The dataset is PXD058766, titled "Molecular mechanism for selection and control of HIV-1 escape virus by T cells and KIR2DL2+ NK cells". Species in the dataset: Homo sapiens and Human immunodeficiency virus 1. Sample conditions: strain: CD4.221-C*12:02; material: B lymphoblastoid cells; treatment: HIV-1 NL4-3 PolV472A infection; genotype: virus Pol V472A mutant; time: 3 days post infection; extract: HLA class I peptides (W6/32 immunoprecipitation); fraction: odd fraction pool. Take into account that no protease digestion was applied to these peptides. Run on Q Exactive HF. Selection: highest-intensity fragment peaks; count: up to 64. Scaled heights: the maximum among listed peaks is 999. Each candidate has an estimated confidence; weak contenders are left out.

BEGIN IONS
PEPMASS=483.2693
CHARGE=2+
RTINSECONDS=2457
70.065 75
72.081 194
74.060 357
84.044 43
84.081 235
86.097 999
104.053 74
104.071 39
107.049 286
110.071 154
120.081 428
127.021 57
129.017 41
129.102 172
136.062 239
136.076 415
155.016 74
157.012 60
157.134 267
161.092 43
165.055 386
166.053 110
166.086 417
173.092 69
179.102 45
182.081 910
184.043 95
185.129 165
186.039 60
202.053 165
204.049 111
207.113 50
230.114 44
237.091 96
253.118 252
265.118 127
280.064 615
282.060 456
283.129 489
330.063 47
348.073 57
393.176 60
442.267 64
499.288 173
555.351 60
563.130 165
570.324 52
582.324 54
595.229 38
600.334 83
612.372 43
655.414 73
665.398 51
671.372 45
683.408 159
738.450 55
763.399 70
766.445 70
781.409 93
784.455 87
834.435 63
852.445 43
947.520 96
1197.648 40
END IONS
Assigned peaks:
y1: 182.081
y2: 283.129
y7: 781.409
y8: 852.445
b2: 185.129
b4: 442.267
b5: 555.351
b6: 612.372
b7: 683.408
b8: 784.455
y2-H2O: 265.118
y4-H2O: 393.176
y7-H2O: 763.399
y8-H2O: 834.435
b7-H2O: 665.398
b8-H2O: 766.445
a2: 157.134
a7: 655.414
int(GAT): 230.114
Imm-T: 74.060
Imm-E-H2O: 84.044
Imm-K-NH3: 84.081
Imm-L/I: 86.097
Imm-Y: 136.076
Best hit: LAKELGATY 0.99
Modified residues: none; Chemical formula: C44H72N10O14; Precursor mass error: +1.1 ppm; Intensity explained: 46%; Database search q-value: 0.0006; Protein: Rho-related BTB domain-containing protein 3 (RHOBTB3, O94955); Species: Homo sapiens; Order not shown by the fragments: K3-E4